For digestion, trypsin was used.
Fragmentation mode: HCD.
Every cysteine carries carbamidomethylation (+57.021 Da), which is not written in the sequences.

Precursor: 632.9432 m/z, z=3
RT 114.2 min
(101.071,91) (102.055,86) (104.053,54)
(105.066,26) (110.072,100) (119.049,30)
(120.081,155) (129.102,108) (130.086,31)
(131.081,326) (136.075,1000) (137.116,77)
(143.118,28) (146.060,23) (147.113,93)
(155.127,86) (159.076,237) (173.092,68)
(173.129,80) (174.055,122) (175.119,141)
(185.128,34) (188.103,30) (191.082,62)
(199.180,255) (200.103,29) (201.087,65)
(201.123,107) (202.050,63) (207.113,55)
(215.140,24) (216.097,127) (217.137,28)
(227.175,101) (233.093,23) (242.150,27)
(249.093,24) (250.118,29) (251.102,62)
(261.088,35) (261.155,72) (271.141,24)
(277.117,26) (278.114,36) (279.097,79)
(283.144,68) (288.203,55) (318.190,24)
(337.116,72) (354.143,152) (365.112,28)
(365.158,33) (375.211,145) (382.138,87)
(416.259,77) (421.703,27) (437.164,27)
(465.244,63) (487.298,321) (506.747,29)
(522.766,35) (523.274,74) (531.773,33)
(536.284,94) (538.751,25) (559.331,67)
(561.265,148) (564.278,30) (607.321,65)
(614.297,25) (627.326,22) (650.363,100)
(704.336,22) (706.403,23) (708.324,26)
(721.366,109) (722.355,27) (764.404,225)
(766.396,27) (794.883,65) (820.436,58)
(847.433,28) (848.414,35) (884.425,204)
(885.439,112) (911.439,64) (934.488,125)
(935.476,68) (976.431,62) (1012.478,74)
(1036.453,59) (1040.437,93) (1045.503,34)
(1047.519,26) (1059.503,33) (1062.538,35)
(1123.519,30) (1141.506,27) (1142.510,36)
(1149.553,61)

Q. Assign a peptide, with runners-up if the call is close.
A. {"SAYDSTMETM[+15.9949]NYAQIR": "99%"}

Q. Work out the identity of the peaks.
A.
136.075	imm(Y)
131.081	a2
487.298	y4
159.076	b2
764.404	y6
175.119	y1
650.363	y5
101.071	imm(Q)
102.055	imm(E)
416.259	y3
1012.478	y8
911.439	y7
288.203	y2
104.053	imm(M)
1123.519	y9-H2O
506.747	y8^2
437.164	b4

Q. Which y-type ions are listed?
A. y1, y2, y3, y4, y5, y6, y7 and y8.

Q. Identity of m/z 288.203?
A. m/z 288.203 is due to y2, that is, the last 2 residues (IR), charge 1+.

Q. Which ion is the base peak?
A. Ion: imm(Y). m/z: 136.075. Corresponds to the immonium ion of tyrosine.